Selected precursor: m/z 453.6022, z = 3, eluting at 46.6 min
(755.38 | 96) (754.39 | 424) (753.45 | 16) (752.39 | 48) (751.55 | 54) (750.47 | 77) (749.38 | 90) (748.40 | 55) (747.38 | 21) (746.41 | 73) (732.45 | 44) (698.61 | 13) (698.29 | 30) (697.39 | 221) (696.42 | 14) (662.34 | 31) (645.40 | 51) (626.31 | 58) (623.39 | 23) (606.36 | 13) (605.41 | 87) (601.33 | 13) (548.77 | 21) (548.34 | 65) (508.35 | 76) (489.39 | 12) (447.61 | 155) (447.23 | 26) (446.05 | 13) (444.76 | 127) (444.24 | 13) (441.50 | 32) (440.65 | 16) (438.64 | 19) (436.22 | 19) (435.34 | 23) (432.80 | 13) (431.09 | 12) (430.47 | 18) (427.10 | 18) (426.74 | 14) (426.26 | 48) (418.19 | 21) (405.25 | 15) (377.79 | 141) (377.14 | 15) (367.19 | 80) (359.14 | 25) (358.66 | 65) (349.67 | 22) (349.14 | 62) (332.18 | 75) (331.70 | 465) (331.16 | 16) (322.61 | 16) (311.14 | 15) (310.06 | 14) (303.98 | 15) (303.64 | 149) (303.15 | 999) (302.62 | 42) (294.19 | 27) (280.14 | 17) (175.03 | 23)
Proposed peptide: (+304.21)-GTYAGPGK(+304.21) (very strong, 98%)
Formula: C49[13C]14H101N11[15N]4O17
Monoisotopic mass: 1357.7851 Da
Explained intensity: 65%
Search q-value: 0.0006
Protein match: Outer membrane stress sensor protease DegS (KY5_2774, A0A291Q840)
Organism: Streptomyces formicae
Observed mass: 1357.785 Da
Peak identities: y2+ = 508.35, y3+ = 605.41, y3++ = 303.15, y4+ = 662.34, y4++ = 331.70, y5++ = 367.19, b3+ = 626.31, b4+ = 697.39, b5+ = 754.39, b5++ = 377.79, b6++ = 426.26, y4-NH3+ = 645.40, a2+ = 435.34, prec-H2O+++ = 447.61, y3+ 13C = 606.36, b4+ 13C = 698.29, b5+ 13C = 755.38

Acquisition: Sample source (organism): Streptomyces formicae. Sample conditions: material: whole-cell biomass; medium: SFM agar; time: 5 days growth. The sample was digested using trypsin. Mass spectrometer Orbitrap Eclipse, fragmentation CID. Fragments were measured at unit resolution, so match them within 0.5 m/z.